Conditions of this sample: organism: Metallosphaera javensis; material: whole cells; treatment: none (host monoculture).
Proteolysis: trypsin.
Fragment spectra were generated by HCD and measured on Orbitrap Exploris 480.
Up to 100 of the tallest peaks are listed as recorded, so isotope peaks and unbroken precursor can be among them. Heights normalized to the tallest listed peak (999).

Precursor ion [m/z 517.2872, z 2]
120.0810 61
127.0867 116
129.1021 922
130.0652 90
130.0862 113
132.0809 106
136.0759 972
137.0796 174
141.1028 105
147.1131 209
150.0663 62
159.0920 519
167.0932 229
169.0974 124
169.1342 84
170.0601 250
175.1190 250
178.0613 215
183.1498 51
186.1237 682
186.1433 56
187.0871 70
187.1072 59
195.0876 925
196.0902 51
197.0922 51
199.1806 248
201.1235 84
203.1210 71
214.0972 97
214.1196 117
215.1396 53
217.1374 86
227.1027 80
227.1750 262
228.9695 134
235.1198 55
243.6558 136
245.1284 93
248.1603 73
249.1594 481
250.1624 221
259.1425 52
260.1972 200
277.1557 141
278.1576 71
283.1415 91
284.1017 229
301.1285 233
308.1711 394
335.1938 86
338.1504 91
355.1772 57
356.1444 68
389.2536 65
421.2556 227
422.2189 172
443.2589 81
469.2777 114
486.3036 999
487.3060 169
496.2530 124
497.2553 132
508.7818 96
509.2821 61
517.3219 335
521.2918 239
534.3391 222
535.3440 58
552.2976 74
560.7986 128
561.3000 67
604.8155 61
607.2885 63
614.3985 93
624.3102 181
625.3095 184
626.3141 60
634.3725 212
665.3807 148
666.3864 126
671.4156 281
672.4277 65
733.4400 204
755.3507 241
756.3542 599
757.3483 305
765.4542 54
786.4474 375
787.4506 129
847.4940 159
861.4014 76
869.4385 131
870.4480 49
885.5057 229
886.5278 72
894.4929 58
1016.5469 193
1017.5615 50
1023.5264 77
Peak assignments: y1 +K 147.11; y2 +T 248.16; y3 +S 335.19; y4 +S 422.22; y5 +V 521.29; y6 +I 634.37; y7 +V 733.44; y8 +N 847.49; b2 +WN 301.13; y1-H2O 129.10; y1-NH3 130.09; b2-NH3 284.10; b4-NH3 496.25; b8-H2O 869.44; precursor-NH3²⁺ 508.78; Imm-W 159.09; precursor-NH3²⁺ iso1 509.28; b8-H2O iso1 870.45
Top candidate: WNVIVSSTK - 0.99
PTMs: none; Calculated monoisotopic mass: 1032.5604 Da; Mass error: -0.5 ppm; Share of listed intensity explained: 21%; Bonds covered: 8 of 8; Neutral mass: 1032.560 Da; Order not fixed by the main ion series: none